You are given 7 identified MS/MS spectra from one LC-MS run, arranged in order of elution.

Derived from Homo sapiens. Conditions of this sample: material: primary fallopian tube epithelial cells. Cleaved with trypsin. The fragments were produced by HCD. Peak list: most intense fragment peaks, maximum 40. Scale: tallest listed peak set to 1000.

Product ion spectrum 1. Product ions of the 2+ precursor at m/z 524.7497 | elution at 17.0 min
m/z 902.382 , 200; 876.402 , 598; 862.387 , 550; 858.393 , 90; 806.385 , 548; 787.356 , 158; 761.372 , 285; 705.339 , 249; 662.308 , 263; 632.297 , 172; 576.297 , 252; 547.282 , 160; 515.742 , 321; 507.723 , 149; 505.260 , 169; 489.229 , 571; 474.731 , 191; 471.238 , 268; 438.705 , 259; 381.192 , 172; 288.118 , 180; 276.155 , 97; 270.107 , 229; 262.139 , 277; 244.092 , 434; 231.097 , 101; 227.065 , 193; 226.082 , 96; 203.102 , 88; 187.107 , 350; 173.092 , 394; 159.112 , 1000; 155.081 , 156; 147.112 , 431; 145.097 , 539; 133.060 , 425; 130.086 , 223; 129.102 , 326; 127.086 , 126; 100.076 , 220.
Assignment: ATDVDREDK 99%
Modified residues: none
Chemical formula: C41H69N13O19
Interpreted peaks: 129.10: y(1)-H2O | 130.09: y(1)-NH3 | 145.10: a(2) | 147.11: y(1) | 155.08: b(2)-H2O | 173.09: b(2) | 262.14: y(2) | 270.11: b(3)-H2O | 288.12: b(3) | 381.19: y(6)^2 | 438.71: y(7)^2 | 489.23: y(8)^2 | 515.74: precursor-H2O^2 | 547.28: y(4) | 662.31: y(5) | 761.37: y(6) | 787.36: b(7) | 858.39: y(7)-H2O | 876.40: y(7) | 902.38: b(8)

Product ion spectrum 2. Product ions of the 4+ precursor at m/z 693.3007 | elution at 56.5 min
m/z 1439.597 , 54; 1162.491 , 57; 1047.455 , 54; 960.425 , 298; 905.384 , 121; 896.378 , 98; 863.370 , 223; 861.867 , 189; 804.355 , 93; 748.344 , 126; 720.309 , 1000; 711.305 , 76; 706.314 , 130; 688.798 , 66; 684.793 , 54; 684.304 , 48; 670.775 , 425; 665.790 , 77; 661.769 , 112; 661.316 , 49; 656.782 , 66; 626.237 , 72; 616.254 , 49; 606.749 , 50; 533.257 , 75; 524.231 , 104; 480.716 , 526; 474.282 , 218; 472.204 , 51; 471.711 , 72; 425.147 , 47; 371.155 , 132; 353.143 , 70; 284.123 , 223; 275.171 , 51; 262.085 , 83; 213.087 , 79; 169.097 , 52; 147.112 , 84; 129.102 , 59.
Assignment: RGGGDEESGEHTQVPADSPDSQEEQK with an M+1 precursor 90%
Modified residues: none
Chemical formula: C109H169N35O50
Interpreted peaks: 129.10: y(1)-H2O | 147.11: y(1) | 169.10: internal-PA | 213.09: internal-PD | 275.17: y(2) | 284.12: internal-PAD | 371.16: b(11)^3 | 471.71: y(8)-H2O^2 | 472.20: y(8)-NH3^2 | 480.72: y(8)^2 | 524.23: y(9)^2 | 533.26: y(4) | 606.75: b(12)^2 | 656.78: y(12)-H2O^2 | 661.32: y(5) | 661.77: b(13)-H2O^2 | 665.79: y(12)^2 | 670.78: b(13)^2 | 688.80: precursor-NH3^4 | 706.31: y(13)-H2O^2 | 711.31: b(14)-H2O^2 | 720.31: b(14)^2 | 748.34: y(6) | 804.36: b(16)^2 | 861.87: b(17)^2 | 863.37: y(7) | 896.38: b(18)-H2O^2 | 905.38: b(18)^2 | 960.43: y(8) | 1047.46: y(9) | 1162.49: y(10)

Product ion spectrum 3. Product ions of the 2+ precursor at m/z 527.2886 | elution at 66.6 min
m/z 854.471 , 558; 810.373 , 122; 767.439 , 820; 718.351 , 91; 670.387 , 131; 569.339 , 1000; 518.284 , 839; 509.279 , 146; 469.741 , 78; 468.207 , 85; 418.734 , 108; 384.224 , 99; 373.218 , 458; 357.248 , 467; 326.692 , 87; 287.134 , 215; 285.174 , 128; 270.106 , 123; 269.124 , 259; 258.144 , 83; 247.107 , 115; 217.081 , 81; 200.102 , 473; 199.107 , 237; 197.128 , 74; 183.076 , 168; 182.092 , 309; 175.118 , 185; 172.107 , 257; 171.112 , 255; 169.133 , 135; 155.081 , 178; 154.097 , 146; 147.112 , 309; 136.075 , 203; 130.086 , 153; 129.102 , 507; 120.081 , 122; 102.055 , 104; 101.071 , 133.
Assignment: QASPTPVPTR 99%
Modified residues: none
Chemical formula: C45H76N14O15
Interpreted peaks: 101.07: a(1) | 169.13: internal-PV-CO | 171.11: internal-PT-CO | 172.11: a(2) | 175.12: y(1) | 182.09: b(2)-H2O | 183.08: b(2)-NH3 | 197.13: internal-PV | 199.11: internal-PT | 200.10: b(2) | 269.12: b(3)-H2O | 270.11: b(3)-NH3 | 285.17: y(5)^2 | 287.13: b(3) | 326.69: y(6)-H2O^2 | 373.22: y(3) | 384.22: y(7)^2 | 418.73: y(8)-H2O^2 | 468.21: b(5)-NH3 | 518.28: precursor-H2O^2 | 569.34: y(5) | 670.39: y(6) | 767.44: y(7) | 854.47: y(8)

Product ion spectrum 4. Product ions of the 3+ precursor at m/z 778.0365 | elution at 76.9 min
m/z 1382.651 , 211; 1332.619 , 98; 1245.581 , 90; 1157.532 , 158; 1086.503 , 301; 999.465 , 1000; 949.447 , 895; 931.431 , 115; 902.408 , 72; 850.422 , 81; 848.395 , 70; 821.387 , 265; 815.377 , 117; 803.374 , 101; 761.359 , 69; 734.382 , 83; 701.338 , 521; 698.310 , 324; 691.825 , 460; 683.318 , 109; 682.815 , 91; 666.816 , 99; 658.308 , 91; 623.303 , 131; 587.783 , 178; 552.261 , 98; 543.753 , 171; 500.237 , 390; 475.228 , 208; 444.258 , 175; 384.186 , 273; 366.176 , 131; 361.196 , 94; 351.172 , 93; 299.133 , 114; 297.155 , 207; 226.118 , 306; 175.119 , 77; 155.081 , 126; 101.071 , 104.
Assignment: TPGHQNSVQPGAASPSNPC[Carbamidomethyl]PATR with an M+1 precursor 90%
Modified residues: carbamidomethylation on C19
Chemical formula: C95H151N33O34S
Interpreted peaks: 101.07: immonium Q | 155.08: internal-PG | 175.12: y(1) | 226.12: internal-QP | 297.16: internal-PGAA | 299.13: internal-PSN | 351.17: y(6)^2 | 384.19: internal-PGAAS | 444.26: y(4) | 475.23: b(9)^2 | 500.24: y(9)^2 | 543.75: y(10)^2 | 552.26: b(11)^2 | 587.78: b(12)^2 | 623.30: b(13)^2 | 658.31: b(14)-NH3^2 | 666.82: b(14)^2 | 682.82: y(14)-H2O^2 | 683.32: y(6)-H2O | 691.83: y(14)^2 | 701.34: y(6) | 803.37: b(8)-H2O | 815.38: y(7) | 821.39: b(8) | 902.41: y(8) | 931.43: b(9)-H2O | 949.45: b(9) | 999.47: y(9) | 1086.50: y(10) | 1157.53: y(11) | 1245.58: b(13) | 1332.62: b(14) | 1382.65: y(14)

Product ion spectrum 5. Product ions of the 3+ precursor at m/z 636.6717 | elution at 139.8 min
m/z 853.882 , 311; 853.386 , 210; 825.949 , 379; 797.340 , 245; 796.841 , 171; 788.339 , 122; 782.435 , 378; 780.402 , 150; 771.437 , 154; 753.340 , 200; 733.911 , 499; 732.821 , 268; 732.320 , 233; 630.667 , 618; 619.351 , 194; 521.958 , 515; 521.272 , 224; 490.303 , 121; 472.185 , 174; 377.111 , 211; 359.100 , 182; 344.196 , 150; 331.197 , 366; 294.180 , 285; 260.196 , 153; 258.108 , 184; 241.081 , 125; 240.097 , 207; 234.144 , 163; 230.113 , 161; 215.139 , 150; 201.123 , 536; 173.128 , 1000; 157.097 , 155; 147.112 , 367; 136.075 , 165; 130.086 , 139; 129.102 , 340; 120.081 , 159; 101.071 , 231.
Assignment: QESPPAAAVRPFTPQPSK 90%
Modified residues: none
Chemical formula: C85H134N24O26
Interpreted peaks: 101.07: a(1) | 120.08: immonium F | 129.10: y(1)-H2O | 130.09: y(1)-NH3 | 147.11: y(1) | 157.10: y(3)-H2O^2 | 230.11: a(2) | 234.14: y(2) | 240.10: b(2)-H2O | 241.08: b(2)-NH3 | 258.11: b(2) | 331.20: y(3) | 521.96: y(15)^3 | 630.67: precursor-H2O^3 | 733.91: y(14)^2 | 780.40: b(15)-H2O^2 | 782.44: y(15)^2 | 825.95: y(16)^2

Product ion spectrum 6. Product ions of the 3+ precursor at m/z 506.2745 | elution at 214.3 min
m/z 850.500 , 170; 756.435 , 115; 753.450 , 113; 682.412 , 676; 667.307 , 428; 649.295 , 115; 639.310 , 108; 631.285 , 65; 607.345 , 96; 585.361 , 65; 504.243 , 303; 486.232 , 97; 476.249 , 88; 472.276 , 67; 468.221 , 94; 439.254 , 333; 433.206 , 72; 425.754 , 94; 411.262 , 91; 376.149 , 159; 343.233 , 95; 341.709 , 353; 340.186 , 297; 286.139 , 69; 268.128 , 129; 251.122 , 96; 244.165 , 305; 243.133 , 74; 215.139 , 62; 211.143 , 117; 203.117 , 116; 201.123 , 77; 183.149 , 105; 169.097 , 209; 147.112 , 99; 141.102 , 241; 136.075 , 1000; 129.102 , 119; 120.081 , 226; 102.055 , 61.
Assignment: PSTFAYPAPLEVPK 99%
Modified residues: none
Chemical formula: C73H109N15O20
Interpreted peaks: 102.06: immonium E | 120.08: immonium F | 129.10: y(1)-H2O | 136.08: immonium Y | 141.10: internal-PA-CO | 147.11: y(1) | 169.10: internal-PA | 183.15: internal-PL-CO | 211.14: internal-PL | 215.14: internal-LE-CO | 243.13: internal-LE | 244.17: y(2) | 268.13: b(3)-H2O | 286.14: b(3) | 340.19: internal-PLE | 341.71: y(6)^2 | 343.23: y(3) | 425.75: y(8)^2 | 433.21: b(4) | 439.25: internal-PLEV | 472.28: y(4) | 476.25: a(5) | 486.23: b(5)-H2O | 504.24: b(5) | 585.36: y(5) | 607.35: internal-PAPLEV | 639.31: a(6) | 649.30: b(6)-H2O | 667.31: b(6) | 682.41: y(6) | 753.45: y(7) | 850.50: y(8)

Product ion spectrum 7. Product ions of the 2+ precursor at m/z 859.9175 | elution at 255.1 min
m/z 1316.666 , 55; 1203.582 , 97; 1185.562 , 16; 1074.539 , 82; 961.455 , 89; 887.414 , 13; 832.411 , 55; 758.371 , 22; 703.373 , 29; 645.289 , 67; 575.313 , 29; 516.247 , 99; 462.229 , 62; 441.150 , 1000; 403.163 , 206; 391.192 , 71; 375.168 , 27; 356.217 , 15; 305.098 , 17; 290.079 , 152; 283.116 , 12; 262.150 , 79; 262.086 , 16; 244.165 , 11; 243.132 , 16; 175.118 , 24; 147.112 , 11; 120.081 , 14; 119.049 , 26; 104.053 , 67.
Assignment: [Carbamyl]-DMLLELEEQLAESR 99%
Modified residues: carbamylation on the N-terminus
Chemical formula: C71H119N19O28S
Interpreted peaks: 104.05: immonium M | 175.12: y(1) | 243.13: internal-LE | 262.09: a(2) | 262.15: y(2) | 290.08: b(2) | 356.22: internal-LLE | 375.17: a(3) | 391.19: y(3) | 403.16: b(3) | 462.23: y(4) | 516.25: b(4) | 575.31: y(5) | 645.29: b(5) | 703.37: y(6) | 758.37: b(6) | 832.41: y(7) | 887.41: b(7) | 961.46: y(8) | 1074.54: y(9) | 1185.56: y(10)-H2O | 1203.58: y(10) | 1316.67: y(11)